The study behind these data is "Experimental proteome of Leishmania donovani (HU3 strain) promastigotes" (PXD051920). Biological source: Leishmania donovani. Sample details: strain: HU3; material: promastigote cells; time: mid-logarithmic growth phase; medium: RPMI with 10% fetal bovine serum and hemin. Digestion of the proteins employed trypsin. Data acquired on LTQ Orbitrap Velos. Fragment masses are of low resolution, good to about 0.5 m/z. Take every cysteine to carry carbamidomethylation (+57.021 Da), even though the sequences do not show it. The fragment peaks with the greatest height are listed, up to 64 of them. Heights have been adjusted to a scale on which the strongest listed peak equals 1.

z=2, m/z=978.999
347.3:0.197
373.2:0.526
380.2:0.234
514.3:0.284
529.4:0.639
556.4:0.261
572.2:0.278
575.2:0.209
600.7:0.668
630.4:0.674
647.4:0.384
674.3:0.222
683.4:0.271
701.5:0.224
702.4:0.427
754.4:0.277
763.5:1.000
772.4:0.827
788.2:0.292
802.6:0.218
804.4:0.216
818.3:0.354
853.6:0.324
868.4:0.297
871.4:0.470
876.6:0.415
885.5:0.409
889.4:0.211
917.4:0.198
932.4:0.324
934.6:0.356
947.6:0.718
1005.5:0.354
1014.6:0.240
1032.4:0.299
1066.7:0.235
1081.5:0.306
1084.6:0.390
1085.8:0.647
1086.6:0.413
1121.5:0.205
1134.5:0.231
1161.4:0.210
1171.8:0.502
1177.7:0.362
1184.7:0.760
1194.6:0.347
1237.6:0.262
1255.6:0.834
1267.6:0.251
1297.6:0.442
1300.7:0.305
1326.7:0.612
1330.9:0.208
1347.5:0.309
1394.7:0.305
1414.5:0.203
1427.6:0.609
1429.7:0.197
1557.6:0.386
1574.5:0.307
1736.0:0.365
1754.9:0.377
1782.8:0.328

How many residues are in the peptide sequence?
The peptide has 18 residues.

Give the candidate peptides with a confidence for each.
[Acetyl]-ASNVNEESHALYGAVVVR 0.99

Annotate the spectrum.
{"y3": 373.2, "y7": 763.5, "y8": 876.6, "y9": 947.6, "y10": 1084.6, "y11": 1171.8, "y12": 1300.7, "y13": 1429.7, "y14++": 772.4, "b10": 1081.5, "b11": 1194.6, "b13": 1414.5, "b17": 1782.8, "y10-H2O": 1066.7}

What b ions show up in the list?
b10, b11, b13 and b17.